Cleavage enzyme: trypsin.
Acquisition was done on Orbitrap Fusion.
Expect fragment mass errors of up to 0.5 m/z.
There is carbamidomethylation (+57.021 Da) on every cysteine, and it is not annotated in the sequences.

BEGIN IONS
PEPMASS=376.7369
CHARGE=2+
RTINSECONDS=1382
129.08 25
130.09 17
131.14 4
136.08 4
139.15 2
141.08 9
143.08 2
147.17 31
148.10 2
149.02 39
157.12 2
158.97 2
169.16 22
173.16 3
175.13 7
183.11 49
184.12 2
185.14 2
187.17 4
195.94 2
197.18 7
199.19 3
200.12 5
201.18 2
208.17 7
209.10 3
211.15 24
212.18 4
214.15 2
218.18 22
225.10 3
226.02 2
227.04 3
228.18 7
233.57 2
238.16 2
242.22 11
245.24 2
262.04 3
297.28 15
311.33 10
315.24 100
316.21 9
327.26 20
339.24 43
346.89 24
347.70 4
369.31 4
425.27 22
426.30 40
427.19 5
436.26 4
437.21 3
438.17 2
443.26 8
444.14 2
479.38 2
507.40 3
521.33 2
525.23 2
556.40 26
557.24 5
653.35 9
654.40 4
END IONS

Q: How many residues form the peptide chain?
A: Its length is 7 residues.

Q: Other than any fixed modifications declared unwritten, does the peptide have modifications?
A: Modifications to report: none.

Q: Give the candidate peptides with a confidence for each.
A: VPLQPAK (99%)

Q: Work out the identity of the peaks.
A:
ion	m/z
y3	315.24
y4-NH3	426.30
y1	147.17
y5	556.40
y1-H2O	129.08
a2	169.16
y4-H2O	425.27
y2	218.18
y6(2+)	327.26
y3-H2O	297.28
y6	653.35
y4	443.26
b2	197.18
y5 13C	557.24
y4-NH3 13C	427.19
y6 13C	654.40
a5	507.40
y4 13C	444.14

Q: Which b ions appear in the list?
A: b2.

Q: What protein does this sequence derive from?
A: phosphoenolpyruvate--glycerone phosphotransferase (MSMEI_2075, I7G5S2), residues 226 to 232.

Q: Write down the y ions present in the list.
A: y1, y2, y3, y4, y5 and y6.

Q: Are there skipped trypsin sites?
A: No missed sites.